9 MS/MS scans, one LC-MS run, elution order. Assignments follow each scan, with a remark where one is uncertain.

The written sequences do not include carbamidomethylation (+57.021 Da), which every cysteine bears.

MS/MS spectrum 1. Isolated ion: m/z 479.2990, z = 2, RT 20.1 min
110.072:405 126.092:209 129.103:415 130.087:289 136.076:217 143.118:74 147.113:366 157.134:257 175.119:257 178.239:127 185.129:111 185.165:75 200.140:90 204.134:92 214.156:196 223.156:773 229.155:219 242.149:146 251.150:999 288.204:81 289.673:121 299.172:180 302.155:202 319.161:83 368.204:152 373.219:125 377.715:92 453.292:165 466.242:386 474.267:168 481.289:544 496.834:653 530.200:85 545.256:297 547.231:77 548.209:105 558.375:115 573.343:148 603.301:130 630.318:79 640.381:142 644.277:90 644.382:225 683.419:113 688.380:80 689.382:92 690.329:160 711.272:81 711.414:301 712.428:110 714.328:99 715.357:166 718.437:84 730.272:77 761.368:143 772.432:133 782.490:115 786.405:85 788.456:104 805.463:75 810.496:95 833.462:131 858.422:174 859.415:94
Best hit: ALKAWLAGK (tentative); else RLELQAVK picked at isotope +1 (doubtful)
Fragment annotation (top candidate): 129.103 y1-H2O | 130.087 y1-NH3 | 147.113 y1 | 157.134 a2 | 185.129 b2 | 204.134 y2 | 683.419 b6
Likely also present: RPNLPPASHGSFR (3+, m/z 479.26): 175.119 y1 | 368.204 b3 | 466.242 y4 | 481.289 b4 | 603.301 y5 | 690.329 y6 | 761.368 y7 | 833.462 b8 | 858.422 y8

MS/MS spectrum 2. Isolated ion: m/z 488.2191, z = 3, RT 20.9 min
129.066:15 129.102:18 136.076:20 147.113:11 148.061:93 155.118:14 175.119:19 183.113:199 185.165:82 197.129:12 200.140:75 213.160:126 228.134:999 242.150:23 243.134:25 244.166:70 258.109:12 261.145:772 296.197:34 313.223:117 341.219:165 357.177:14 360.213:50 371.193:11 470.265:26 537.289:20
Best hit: NGGGYYADQPQHR (tentative)
Fragment annotation: 136.076 Y immonium | 175.119 y1 | 537.289 y4

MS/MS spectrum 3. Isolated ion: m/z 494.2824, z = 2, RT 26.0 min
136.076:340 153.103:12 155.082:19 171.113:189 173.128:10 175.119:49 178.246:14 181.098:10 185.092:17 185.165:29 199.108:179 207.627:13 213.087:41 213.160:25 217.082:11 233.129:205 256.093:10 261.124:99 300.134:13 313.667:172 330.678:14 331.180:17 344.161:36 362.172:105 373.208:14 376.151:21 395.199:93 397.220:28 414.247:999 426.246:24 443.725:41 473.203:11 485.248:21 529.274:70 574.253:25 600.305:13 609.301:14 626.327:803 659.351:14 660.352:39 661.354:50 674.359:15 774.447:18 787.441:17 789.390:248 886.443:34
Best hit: VTISAGVAGGR (tentative)
Fragment annotation: 173.128 a2 | 175.119 y1 | 674.359 y8 | 787.441 y9
Likely also present: TPYPDPAAR (2+, m/z 494.25): 199.108 b2 | 362.172 b3 | 414.247 y4 | 529.274 y5 | 574.253 b5 | 626.327 y6 | 789.390 y7 | 886.443 y8

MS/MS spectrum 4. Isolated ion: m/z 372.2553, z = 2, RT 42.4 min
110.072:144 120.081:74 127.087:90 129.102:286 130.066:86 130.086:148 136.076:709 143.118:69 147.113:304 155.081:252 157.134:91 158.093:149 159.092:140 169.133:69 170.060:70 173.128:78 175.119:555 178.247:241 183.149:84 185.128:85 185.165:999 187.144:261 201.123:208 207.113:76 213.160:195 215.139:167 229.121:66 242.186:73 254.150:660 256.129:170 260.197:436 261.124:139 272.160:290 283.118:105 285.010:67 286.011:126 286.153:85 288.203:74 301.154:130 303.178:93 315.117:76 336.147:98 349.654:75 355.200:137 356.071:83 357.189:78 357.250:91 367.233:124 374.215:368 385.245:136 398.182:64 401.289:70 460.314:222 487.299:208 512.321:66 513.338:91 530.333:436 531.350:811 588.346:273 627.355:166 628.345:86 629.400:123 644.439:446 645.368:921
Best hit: VLASLLK (fairly confident)
Molecular formula: C35H66N8O9; Calculated monoisotopic mass: 742.4953 Da; Precursor mass error: +1.0 ppm; Matched intensity: 38%
Fragment annotation: 129.102 y1-H2O | 130.086 y1-NH3 | 147.113 y1 | 185.165 a2 | 213.160 b2 | 242.186 y2-H2O | 254.150 int LAS-H2O | 260.197 y2 | 272.160 int LAS | 385.245 int LASL | 460.314 y4 | 513.338 y5-H2O | 531.350 y5 | 644.439 y6

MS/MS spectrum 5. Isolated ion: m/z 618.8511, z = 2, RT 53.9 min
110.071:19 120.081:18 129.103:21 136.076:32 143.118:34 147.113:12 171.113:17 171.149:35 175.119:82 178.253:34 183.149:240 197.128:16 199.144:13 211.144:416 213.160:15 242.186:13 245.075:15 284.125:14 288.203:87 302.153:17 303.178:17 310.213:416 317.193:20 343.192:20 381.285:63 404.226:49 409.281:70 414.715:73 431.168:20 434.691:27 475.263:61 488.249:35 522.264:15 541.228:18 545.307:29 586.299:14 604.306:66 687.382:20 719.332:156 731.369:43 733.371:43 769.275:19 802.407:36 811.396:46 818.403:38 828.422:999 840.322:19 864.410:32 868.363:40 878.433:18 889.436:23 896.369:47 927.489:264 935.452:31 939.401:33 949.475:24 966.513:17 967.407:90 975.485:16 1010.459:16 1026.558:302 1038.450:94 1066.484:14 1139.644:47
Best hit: no peptide assigned

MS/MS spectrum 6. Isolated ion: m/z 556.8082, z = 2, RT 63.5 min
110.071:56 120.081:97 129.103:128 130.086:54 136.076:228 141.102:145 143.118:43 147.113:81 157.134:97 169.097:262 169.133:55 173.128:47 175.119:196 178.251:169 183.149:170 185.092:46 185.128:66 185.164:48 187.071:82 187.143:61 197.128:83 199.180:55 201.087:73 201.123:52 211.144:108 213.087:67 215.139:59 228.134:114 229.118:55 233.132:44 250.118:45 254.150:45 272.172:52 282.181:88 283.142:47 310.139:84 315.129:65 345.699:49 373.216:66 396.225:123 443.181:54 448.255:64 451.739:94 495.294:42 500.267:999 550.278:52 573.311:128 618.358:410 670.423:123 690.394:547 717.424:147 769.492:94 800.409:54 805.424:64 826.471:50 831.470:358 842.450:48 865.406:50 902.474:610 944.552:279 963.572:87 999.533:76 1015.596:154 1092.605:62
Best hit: IPPDPLAAYR (leaning)
Fragment annotation: 136.076 Y immonium | 175.119 y1 | 183.149 a2 | 211.144 b2 | 282.181 int PLA | 310.139 int PPD | 345.699 y6++ | 451.739 y8++ | 500.267 y9++ | 690.394 y6 | 805.424 y7 | 902.474 y8 | 999.533 y9

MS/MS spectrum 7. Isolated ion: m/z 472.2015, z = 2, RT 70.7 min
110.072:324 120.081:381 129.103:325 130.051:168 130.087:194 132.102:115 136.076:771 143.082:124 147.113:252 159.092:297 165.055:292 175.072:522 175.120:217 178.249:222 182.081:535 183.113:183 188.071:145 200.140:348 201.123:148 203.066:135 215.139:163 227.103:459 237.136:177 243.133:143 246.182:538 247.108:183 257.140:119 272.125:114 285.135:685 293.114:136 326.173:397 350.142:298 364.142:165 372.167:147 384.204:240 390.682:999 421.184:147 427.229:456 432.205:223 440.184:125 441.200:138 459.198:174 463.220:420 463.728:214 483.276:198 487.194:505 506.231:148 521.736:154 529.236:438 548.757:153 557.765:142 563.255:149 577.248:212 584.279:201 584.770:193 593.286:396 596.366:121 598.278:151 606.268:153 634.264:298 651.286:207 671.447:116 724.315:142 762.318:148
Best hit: unknown

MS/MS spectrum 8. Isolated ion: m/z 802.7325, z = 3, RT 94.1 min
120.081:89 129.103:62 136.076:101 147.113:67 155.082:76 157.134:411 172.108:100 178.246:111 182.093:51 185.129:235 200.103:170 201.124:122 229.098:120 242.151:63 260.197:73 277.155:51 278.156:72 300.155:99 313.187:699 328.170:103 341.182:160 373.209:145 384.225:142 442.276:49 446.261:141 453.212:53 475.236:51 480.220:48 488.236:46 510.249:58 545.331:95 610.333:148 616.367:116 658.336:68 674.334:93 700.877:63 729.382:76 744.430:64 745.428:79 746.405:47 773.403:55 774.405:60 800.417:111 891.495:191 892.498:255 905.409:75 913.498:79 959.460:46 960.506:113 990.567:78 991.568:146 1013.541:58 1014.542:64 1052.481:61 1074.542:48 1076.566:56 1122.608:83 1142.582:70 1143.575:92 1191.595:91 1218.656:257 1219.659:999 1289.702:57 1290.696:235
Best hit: no peptide assigned
A peptide near this m/z would explain some peaks: AIQAPMVFQAVGELK (2+, m/z 801.44): 147.113 y1 | 185.129 b2 | 260.197 y2 | 313.187 b3 | 384.225 b4 | 446.261 y4 | 545.331 y5 | 616.367 y6 | 744.430 y7 | 891.495 y8 | 990.567 y9 | 1218.656 y11

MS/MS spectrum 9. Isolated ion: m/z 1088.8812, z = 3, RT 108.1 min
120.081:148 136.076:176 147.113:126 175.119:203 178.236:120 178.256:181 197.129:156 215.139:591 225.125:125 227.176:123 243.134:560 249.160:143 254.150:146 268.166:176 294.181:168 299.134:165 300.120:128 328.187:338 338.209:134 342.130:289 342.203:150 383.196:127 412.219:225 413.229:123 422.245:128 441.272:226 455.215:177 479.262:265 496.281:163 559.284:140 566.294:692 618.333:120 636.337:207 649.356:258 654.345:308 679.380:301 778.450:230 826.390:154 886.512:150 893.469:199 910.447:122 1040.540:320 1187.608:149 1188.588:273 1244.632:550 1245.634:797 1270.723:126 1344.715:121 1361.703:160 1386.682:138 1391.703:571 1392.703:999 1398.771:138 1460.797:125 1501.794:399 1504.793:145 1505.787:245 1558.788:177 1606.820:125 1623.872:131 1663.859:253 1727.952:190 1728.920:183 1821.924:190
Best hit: no confident match

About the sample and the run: Species of origin: Moorella thermoacetica ATCC 39073. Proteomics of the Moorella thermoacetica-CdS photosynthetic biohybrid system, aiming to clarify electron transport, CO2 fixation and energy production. Experimental condition: strain: ATCC 39073. The digestion used trypsin. Instrument and fragmentation method: Orbitrap Fusion Lumos, HCD.